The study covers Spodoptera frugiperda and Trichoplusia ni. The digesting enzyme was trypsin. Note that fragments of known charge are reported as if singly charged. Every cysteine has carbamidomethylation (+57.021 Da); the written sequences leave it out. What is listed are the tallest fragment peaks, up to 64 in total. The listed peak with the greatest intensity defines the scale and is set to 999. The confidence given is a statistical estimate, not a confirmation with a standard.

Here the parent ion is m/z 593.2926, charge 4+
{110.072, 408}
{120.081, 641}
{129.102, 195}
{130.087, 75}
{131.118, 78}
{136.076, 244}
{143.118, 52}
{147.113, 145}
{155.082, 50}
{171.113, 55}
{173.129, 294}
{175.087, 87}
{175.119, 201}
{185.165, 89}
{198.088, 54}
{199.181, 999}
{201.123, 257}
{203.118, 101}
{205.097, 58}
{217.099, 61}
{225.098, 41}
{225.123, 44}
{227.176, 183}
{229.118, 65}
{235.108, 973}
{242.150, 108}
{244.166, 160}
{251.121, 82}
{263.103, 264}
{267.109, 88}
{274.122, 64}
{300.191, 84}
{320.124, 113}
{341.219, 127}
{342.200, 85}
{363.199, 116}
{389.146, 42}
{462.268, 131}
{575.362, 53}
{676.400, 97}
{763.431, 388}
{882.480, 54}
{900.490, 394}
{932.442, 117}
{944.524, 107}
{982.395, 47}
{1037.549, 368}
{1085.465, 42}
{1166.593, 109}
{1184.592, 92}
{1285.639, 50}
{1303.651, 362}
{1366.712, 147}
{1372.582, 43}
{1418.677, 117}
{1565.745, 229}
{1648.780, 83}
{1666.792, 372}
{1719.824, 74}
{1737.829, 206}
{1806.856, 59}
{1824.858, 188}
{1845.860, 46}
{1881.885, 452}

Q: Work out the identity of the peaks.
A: y(1) = 175.119; y(3) = 363.199; y(4) = 462.268; y(6) = 676.400; y(7) = 763.431; y(8) = 900.490; y(9) = 1037.549; y(10) = 1166.593; y(11) = 1303.651; y(12) = 1418.677; y(13) = 1565.745; y(14) = 1666.792; y(15) = 1737.829; y(16) = 1824.858; y(17) = 1881.885; b(2) = 227.176; b(3) = 342.200; y(8)-H2O = 882.480; y(11)-H2O = 1285.639; y(14)-H2O = 1648.780; y(15)-H2O = 1719.824; y(16)-H2O = 1806.856; y(17)-H2O^2 = 932.442; a(2) = 199.181; internal ID-CO = 201.123; internal FG = 205.097; internal HS = 225.098; internal ID = 229.118; internal DF-CO = 235.108; internal DF = 263.103; internal HE = 267.109; internal IVS = 300.191; internal DFG = 320.124; immonium H = 110.072; immonium F = 120.081

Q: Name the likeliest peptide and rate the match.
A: {"LIDFGSATFDHEHHSTIVSTR": "99%"}